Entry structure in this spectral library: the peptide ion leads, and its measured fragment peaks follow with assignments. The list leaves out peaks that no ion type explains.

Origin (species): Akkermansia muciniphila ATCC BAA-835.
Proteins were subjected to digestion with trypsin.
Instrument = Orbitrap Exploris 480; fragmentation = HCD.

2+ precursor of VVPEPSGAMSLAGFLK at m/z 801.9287
102.055	103	imm E
104.053	67	imm M
120.081	377	imm F
129.102	999	y1-H2O
147.113	67	y1
171.149	126	a2
589.817	499	y12²⁺
702.864	105	y14²⁺
792.926	220	prec-H2O²⁺
866.489	66	y8
994.541	95	y10
1081.577	141	y11
1178.626	459	y12
1404.725	81	y14
Estimated confidence: 90%

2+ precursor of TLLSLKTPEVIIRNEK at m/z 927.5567
129.102	291	y1-H2O
173.129	26	int LS-CO
187.144	112	a2
201.123	44	int LS
215.139	215	b2
242.187	57	int LK
328.224	94	b3
329.221	36	int SLK
390.199	25	y3
397.245	318	b4-H2O
415.256	191	b4
430.266	32	int SLKT
442.304	29	int LSLK
500.347	51	a5
510.329	158	b5-H2O
528.341	78	b5
546.300	65	y4
549.324	30	y9²⁺
599.840	23	y10²⁺
656.434	72	b6
659.384	51	y5
663.892	71	y11²⁺
720.434	61	y12²⁺
729.487	22	a7
739.474	72	b7-H2O
754.937	20	y13-H2O²⁺
755.432	23	y13-H2O²⁺ 13C
757.483	387	b7
763.950	153	y13²⁺
772.469	72	y6
811.985	26	y14-NH3²⁺
820.493	193	y14²⁺
854.512	102	b15²⁺
871.534	70	y7
877.034	22	y15²⁺
983.572	26	b9
1097.632	999	y9
1180.661	54	y10-H2O
1198.680	763	y10
1326.775	354	y11
1439.847	94	y12
1526.892	93	y13
Estimated confidence: 99%

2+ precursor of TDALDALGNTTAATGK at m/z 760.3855
129.102	192	y1-H2O
147.112	61	y1
157.134	83	int AL-CO
185.129	58	int AL
187.071	52	int DA
189.087	74	a2
204.134	136	y2
217.082	509	b2
229.118	37	int LD
270.109	45	b3-H2O
288.119	832	b3
300.155	212	int DAL
305.182	198	y3
371.193	91	int ALDA
373.207	94	a4
376.221	165	y4
383.196	45	b4-H2O
401.204	101	b4
415.184	56	int DALD
447.258	118	y5
498.221	147	b5-H2O
516.231	154	b5
548.305	109	y6
559.269	38	a6
569.256	125	b6-H2O
587.268	177	b6
649.353	108	y7
682.341	43	b7-H2O
700.352	48	b7
763.394	133	y8
802.407	63	y9-H2O
803.396	85	y9-NH3
820.417	999	y9
916.474	52	y10-NH3
933.501	413	y10
1004.537	291	y11
1101.561	40	y12-H2O
1119.564	478	y12
1232.649	92	y13
Estimated confidence: 99%

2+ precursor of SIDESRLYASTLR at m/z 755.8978
136.076	283	imm Y
173.128	474	a2
175.119	753	y1
201.124	231	b2
533.803	700	y9²⁺
547.317	144	y5
598.326	999	y10²⁺
710.380	222	y6
746.889	647	prec-H2O²⁺
747.393	783	prec-NH3²⁺
823.480	225	y7
1018.497	201	b9-NH3
1035.513	137	b9
1122.537	114	b10
1223.591	187	b11
1293.637	267	y11-NH3
1308.676	164	a12
1336.686	204	b12
Estimated confidence: 99%

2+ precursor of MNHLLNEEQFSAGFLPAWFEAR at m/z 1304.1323
110.071	148	imm H
175.119	144	y1
246.157	130	y2
383.150	666	b3
468.238	147	a4
478.275	127	int NHLL
496.232	515	b4
522.267	195	y4
592.298	117	b5-NH3
609.315	458	b5
708.350	157	y5
723.360	276	b6
779.388	144	y6
852.405	211	b7
876.437	999	y7
981.450	170	b8
989.521	236	y8
1109.507	164	b9
1181.585	246	y20²⁺
1193.610	300	y10
1256.576	145	b10
1264.647	170	y11
1295.127	107	prec-H2O²⁺
1295.623	338	prec-NH3²⁺
1351.684	303	y12
1498.746	211	y13
1731.806	117	b15
Estimated confidence: 99%

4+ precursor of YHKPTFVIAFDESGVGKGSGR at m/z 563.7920
110.071	147	imm H
120.081	950	imm F
136.076	181	imm Y
158.092	110	y1-NH3
175.119	854	y1
301.130	248	b2
334.140	120	int AFD
376.194	290	y4
378.695	107	b6-H2O²⁺
402.721	152	y9²⁺
437.235	246	b7²⁺
445.242	193	int PTFV
458.238	90	y10-H2O²⁺
467.240	196	y10²⁺
504.290	87	y5
524.756	603	y11²⁺
561.311	484	y6
598.289	775	y12²⁺
633.807	999	y13²⁺
660.385	108	y7
690.350	410	y14²⁺
717.404	271	y8
804.433	328	y9
873.461	287	b7
933.482	148	y10
1048.502	211	y11
Estimated confidence: 99%